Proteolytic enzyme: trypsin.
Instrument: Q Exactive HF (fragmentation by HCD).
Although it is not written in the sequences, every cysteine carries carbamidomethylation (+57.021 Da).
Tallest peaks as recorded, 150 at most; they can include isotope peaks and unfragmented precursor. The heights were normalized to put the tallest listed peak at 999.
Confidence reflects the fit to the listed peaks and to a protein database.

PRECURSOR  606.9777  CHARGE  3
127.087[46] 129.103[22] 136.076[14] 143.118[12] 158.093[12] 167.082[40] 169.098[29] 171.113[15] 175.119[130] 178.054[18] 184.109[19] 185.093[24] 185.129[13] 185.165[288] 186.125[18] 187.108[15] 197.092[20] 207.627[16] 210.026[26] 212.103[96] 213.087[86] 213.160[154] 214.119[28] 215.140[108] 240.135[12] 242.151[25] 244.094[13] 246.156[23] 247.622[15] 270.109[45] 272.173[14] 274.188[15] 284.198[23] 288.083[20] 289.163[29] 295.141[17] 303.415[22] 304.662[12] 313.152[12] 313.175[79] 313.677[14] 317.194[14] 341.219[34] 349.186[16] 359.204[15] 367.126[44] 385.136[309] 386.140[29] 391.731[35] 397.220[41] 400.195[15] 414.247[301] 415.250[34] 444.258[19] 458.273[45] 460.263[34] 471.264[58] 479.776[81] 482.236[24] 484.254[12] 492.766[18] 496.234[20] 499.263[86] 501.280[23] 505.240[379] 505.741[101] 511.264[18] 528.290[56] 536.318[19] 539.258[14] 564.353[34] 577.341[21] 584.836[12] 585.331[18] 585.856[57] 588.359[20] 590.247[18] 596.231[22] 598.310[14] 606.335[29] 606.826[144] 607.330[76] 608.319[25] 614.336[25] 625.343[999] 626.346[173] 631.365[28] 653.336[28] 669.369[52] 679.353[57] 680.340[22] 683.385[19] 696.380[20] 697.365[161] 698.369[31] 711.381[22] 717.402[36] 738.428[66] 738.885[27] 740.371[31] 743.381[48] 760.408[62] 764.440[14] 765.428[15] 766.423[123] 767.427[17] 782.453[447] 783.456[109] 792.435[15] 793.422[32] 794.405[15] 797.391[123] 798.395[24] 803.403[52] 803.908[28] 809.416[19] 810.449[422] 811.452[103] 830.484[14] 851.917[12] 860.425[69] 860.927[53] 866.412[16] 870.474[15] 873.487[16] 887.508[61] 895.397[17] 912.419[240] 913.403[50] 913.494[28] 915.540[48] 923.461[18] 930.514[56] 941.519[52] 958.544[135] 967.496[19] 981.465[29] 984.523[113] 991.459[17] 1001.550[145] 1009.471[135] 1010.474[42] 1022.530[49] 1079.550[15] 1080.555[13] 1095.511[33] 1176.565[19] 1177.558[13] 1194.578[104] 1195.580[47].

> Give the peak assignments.
175.119 = y1 +R, 246.156 = y2 +A, 317.194 = y3 +A, 414.247 = y4 +P, 207.627 = y4^2, 528.290 = y5 +N, 625.343 = y6 +P, 313.175 = y6^2, 740.371 = y7 +D, 797.391 = y8 +G, 912.419 = y9 +N[Deamidated], 1009.471 = y10 +P, 505.240 = y10^2, 738.885 = y14^2, 803.403 = y15^2 +E, 860.425 = y16^2 +N, 214.119 = b2 +VN, 499.263 = b4 +ER, 697.365 = b6 +PT, 349.186 = b6^2, 810.449 = b7 +L, 1022.530 = b9 +PN[Deamidated], 1079.550 = b10 +G, 1194.578 = b11 +D, 158.093 = y1-NH3, 397.220 = y4-NH3, 511.264 = y5-NH3, 304.662 = y6-NH3^2, 895.397 = y9-NH3, 991.459 = y10-H2O, 496.234 = y10-H2O^2, 794.405 = y15-H2O^2, 851.917 = y16-NH3^2, 197.092 = b2-NH3, 482.236 = b4-NH3, 679.353 = b6-H2O, 680.340 = b6-NH3, 792.435 = b7-H2O, 793.422 = b7-NH3, 1176.565 = b11-H2O, 186.125 = a2, 669.369 = a6, 782.453 = a7, 169.098 = internal PA, 184.109 = internal PN-CO, 185.093 = internal PN[Deamidated]-CO, 212.103 = internal PN, 213.087 = internal PN[Deamidated], 215.140 = internal TL, 240.135 = internal PAA, 244.094 = internal NE, 270.109 = internal PN[Deamidated]G, 288.083 = internal N[Deamidated]GD, 385.136 = internal PN[Deamidated]GD, 400.195 = internal NER, 484.254 = internal ERPT, 596.231 = internal PN[Deamidated]GDPN, 313.677 = y6^2 isotope, 386.140 = internal PN[Deamidated]GD isotope, 415.250 = y4 isotope, 505.741 = y10^2 isotope, 626.346 = y6 isotope, 698.369 = b6 isotope, 783.456 = a7 isotope, 798.395 = y8 isotope, 803.908 = y15^2 isotope, 811.452 = b7 isotope, 860.927 = y16^2 isotope, 1010.474 = y10 isotope, 1080.555 = b10 isotope, 1177.558 = b11-H2O isotope, 1195.580 = b11 isotope

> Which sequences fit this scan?
VNERPTLPN[Deamidated]GDPNPAAR (near certain, 99%)